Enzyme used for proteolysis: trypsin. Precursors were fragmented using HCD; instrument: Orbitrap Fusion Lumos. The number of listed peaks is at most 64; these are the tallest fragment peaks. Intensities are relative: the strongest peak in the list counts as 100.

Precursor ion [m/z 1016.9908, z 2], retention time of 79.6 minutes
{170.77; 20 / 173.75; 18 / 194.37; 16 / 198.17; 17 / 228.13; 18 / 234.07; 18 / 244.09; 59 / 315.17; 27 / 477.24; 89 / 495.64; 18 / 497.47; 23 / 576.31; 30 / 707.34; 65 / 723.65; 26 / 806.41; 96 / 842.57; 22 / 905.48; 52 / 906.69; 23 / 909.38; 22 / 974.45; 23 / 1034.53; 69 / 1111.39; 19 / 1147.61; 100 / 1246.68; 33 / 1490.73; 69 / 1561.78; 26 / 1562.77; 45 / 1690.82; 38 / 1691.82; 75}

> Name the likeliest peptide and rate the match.
* DAGVEADEVLEVVMVGGSTR | confident, 99%

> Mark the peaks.
477.24 = y5 | 576.31 = y6 | 707.34 = y7 | 806.41 = y8 | 905.48 = y9 | 1034.53 = y10 | 1147.61 = y11 | 1246.68 = y12 | 1490.73 = y14 | 1561.78 = y15 | 1690.82 = y16 | 244.09 = b3 | 228.13 = int(AGV) | 1562.77 = y15 M+1 | 1691.82 = y16 M+1

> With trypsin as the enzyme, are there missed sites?
Zero.

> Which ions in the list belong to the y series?
y5, y6, y7, y8, y9, y10, y11, y12, y14, y15 and y16.